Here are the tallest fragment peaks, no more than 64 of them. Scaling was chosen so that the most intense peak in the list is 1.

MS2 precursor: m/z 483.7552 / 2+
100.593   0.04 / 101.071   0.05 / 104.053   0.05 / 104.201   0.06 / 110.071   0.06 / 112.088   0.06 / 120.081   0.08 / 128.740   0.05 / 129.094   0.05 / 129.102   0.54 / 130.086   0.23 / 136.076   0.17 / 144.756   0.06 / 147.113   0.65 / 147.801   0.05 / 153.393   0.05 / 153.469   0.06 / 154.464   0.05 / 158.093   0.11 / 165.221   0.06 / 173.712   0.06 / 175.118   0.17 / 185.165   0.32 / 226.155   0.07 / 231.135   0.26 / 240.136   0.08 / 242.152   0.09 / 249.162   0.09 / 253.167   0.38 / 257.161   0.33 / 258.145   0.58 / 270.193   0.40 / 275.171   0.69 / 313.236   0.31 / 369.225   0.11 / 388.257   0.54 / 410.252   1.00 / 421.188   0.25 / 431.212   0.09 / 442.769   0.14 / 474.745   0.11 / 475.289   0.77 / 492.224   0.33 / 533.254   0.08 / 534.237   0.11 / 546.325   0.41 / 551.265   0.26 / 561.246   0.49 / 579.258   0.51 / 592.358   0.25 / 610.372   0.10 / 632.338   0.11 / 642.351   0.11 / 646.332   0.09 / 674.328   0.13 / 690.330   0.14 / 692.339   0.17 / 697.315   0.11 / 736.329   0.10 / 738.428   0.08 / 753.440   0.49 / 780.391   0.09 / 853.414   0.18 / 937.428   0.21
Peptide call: LRC[Trioxidation]ASIQK
Estimated probability: 90%
Alternative assignments: nothing close
PTMs: trioxidation on C3
Formula: C38H71N13O14S
Theoretical neutral mass: 965.4964 Da
Precursor mass error: -0.6 ppm
From protein: Albumin (ALB, P02769)
Protein positions: 221-228
Neutral mass: 965.496 Da
What each peak is:
y1 +K: 147.11
y2 +Q: 275.17
y3 +I: 388.26
y4 +S: 475.29
y5 +A: 546.33
y6 +C[Trioxidation]: 697.32
y7 +R: 853.41
b2 +LR: 270.19
b3 +C[Trioxidation]: 421.19
b4 +A: 492.22
b5 +S: 579.26
b6 +I: 692.34
y1-H2O: 129.10
y1-NH3: 130.09
y2-H2O: 257.16
y2-NH3: 258.15
b2-NH3: 253.17
b5-H2O: 561.25
b6-H2O: 674.33
a5: 551.27
precursor-H2O(2+): 474.75
internal IQ: 242.15
immonium Q: 101.07
immonium R-NH3: 112.09

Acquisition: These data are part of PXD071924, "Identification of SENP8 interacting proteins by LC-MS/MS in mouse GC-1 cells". Material from Mus musculus was analysed. Experimental condition: strain: GC-1 spermatogonial cell line; material: cell lysate; extract: anti-Flag immunoprecipitation, in-gel digest. The peptides result from digestion with trypsin. Analysis was carried out on Orbitrap Fusion Lumos. These are deconvoluted peaks, so an ion of higher charge, the precursor included, can appear at its 1+ m/z.